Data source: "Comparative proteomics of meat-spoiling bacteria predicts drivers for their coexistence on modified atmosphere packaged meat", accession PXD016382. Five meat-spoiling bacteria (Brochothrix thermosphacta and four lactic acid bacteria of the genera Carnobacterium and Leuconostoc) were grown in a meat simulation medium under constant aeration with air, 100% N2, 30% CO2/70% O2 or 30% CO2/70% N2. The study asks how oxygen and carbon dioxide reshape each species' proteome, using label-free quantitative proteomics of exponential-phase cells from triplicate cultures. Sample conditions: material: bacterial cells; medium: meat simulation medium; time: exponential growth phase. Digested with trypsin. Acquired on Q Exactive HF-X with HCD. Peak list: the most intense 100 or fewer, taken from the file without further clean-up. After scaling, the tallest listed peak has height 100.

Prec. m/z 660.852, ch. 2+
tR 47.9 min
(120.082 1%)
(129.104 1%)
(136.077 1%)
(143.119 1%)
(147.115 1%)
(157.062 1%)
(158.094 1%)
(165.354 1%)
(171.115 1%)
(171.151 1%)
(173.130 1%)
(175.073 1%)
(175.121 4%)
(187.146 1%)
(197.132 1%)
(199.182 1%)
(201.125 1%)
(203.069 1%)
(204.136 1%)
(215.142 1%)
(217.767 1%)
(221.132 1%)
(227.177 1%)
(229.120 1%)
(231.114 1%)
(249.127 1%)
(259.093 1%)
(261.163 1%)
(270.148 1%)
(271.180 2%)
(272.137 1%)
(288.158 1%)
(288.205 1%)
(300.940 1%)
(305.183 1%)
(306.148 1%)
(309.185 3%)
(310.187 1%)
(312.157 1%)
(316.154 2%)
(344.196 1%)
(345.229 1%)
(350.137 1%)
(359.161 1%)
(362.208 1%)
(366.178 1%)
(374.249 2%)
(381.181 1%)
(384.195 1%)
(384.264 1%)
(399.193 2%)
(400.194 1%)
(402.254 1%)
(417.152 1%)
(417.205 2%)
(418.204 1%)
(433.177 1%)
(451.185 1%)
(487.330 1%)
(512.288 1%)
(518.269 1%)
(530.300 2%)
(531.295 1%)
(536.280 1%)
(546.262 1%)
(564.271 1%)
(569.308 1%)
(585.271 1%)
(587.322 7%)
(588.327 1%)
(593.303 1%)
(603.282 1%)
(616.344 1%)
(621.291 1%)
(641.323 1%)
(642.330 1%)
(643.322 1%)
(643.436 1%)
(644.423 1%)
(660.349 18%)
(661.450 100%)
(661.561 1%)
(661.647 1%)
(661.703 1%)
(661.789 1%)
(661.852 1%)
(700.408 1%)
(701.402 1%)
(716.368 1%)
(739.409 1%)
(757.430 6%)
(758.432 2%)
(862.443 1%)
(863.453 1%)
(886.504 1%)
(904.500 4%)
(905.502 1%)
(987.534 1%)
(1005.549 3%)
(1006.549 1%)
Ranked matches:
1. SDITFGIGPAGTGK - 99%
Modified residues: none
Elemental formula: C58H93N15O20
Order not fixed by the main ion series: S1-D2, P9-A10
Matched peaks:
| m/z | ion |
|---|---|
| 120.082 | immonium F |
| 129.104 | y(1)-H2O |
| 143.119 | int GI-CO |
| 147.115 | y(1) |
| 171.115 | int GI |
| 175.073 | a(2) |
| 187.146 | int IT-CO |
| 197.132 | int IT-H2O |
| 201.125 | int DI-CO |
| 203.069 | b(2) |
| 204.136 | y(2) |
| 215.142 | int IT |
| 221.132 | int TF-CO |
| 229.120 | int DI |
| 231.114 | int TF-H2O |
| 249.127 | int TF |
| 288.158 | a(3) |
| 305.183 | y(3) |
| 306.148 | int TFG |
| 316.154 | b(3) |
| 344.196 | y(4)-H2O |
| 362.208 | y(4) |
| 384.195 | int PAGTG |
| 399.193 | b(4)-H2O |
| 400.194 | b(4)-H2O M+1 |
| 417.205 | b(4) |
| 512.288 | y(6)-H2O |
| 530.300 | y(6) |
| 536.280 | a(5) |
| 546.262 | b(5)-H2O |
| 564.271 | b(5) |
| 569.308 | y(7)-H2O |
| 587.322 | y(7) |
| 588.327 | y(7) M+1 |
| 593.303 | a(6) |
| 603.282 | b(6)-H2O |
| 621.291 | b(6) |
| 700.408 | y(8) |
| 716.368 | b(7)-H2O |
| 757.430 | y(9) |
| 758.432 | y(9) M+1 |
| 904.500 | y(10) |
| 905.502 | y(10) M+1 |
| 987.534 | y(11)-H2O |
| 1005.549 | y(11) |
| 1006.549 | y(11) M+1 |